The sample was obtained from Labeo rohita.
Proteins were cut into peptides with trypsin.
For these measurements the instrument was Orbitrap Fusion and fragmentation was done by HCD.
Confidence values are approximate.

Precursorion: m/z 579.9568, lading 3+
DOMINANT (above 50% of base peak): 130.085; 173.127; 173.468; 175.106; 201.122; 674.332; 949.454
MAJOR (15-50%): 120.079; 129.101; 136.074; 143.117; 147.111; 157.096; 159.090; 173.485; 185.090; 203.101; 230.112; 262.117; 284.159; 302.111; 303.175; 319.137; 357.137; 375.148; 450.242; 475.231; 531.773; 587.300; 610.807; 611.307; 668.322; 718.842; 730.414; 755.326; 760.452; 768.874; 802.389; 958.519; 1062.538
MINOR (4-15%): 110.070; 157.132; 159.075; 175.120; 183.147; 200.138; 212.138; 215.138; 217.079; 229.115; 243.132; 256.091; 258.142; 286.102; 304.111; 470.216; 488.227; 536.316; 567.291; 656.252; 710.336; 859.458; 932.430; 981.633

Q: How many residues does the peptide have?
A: It has 15 residues.

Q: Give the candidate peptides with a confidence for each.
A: TTVTDSAIFQSHFQR
Confidence: very strong

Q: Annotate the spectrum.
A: 303.18: y2 | 450.24: y3 | 587.30: y4 | 674.33: y5 | 802.39: y6 | 949.45: y7 | 475.23: y7(2+) | 1062.54: y8 | 531.77: y8(2+) | 567.29: y9(2+) | 610.81: y10(2+) | 668.32: y11(2+) | 718.84: y12(2+) | 203.10: b2 | 932.43: y7-NH3 | 710.34: y12-NH3(2+) | 185.09: b2-H2O | 284.16: b3-H2O | 175.11: a2 | 159.08: internal-SA | 173.13: internal-TV-CO | 201.12: internal-TV | 217.08: internal-TD | 286.10: internal-TDS-H2O | 304.11: internal-TDS | 375.15: internal-TDSA | 110.07: imm(H) | 120.08: imm(F) | 611.31: y10(2+) iso1

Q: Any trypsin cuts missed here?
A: Missed sites: 0.

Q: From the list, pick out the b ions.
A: b2.

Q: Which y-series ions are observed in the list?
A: y2, y3, y4, y5, y6, y7, y8, y9, y10, y11 and y12.